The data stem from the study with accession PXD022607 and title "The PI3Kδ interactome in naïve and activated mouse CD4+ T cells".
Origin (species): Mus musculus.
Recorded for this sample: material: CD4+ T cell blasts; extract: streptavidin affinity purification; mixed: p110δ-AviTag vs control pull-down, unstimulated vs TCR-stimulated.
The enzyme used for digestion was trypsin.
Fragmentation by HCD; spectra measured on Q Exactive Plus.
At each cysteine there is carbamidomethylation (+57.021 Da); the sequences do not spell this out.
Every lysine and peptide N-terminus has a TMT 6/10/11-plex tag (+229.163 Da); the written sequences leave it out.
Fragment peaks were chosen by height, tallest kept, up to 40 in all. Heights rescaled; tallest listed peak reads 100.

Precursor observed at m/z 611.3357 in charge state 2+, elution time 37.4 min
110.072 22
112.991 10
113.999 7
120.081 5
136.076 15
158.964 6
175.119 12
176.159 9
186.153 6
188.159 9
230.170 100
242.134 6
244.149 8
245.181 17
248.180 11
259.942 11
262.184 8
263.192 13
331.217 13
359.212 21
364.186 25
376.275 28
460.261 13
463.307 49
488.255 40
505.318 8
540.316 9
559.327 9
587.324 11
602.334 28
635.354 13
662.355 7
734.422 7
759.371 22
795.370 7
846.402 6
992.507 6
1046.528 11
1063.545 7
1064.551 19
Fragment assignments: y1 +K 376.275; y2 +S 463.307; y4 +GN(+0.98) 635.354; y5 +V 734.422; b1 +E 359.212; b2 +E 488.255; b3 +V 587.324; b5 +GN(+0.98) 759.371; b6 +S 846.402; a1 331.217; a2 460.261; a3 559.327; parent-H2O++ 602.334; whole tag 230.170
ID: EEVGN(+0.98)SK
Confidence: secure, 99%
Formula: C46[13C]8H90N10[15N]2O19; Precursor mass error: -7.0 ppm; Matched intensity: 57%; Backbone bonds with an ion: 5 of 6; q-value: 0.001; Protein match: Leucine-rich repeat flightless-interacting protein 1 (Lrrfip1, Q3UZ39); Protein positions: 715-721; Taxon: Mus musculus; Observed mass: 1220.657 Da; Residues the ladder does not order: G4-N5